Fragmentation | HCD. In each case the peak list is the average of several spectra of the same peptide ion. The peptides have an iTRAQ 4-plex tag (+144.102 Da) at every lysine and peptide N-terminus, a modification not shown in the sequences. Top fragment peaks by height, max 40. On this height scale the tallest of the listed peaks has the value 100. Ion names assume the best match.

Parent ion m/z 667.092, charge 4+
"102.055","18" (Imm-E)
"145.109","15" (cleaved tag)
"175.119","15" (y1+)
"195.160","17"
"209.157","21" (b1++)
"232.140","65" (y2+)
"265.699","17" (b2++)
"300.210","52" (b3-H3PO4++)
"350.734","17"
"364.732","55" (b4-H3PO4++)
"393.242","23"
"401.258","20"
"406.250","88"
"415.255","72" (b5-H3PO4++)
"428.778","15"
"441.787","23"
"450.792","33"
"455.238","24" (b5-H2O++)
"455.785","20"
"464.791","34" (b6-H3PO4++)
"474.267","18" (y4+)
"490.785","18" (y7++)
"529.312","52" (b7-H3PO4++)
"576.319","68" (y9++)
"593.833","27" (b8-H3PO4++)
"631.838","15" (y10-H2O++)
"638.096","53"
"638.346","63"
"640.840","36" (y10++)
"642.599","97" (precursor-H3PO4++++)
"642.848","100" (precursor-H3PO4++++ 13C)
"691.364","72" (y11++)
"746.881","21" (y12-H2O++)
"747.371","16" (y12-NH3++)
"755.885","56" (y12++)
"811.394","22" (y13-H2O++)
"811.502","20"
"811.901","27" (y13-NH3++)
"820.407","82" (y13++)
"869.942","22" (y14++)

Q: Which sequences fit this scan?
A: KLS[Phospho]ETVEETEGNSFKLEGR
Match confidence: almost certain, 98%

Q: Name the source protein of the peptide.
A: Titin (Ttn, A2ASS6), residues 9142 to 9160.

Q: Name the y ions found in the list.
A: y1, y2, y4, y7, y9, y10, y11, y12, y13 and y14.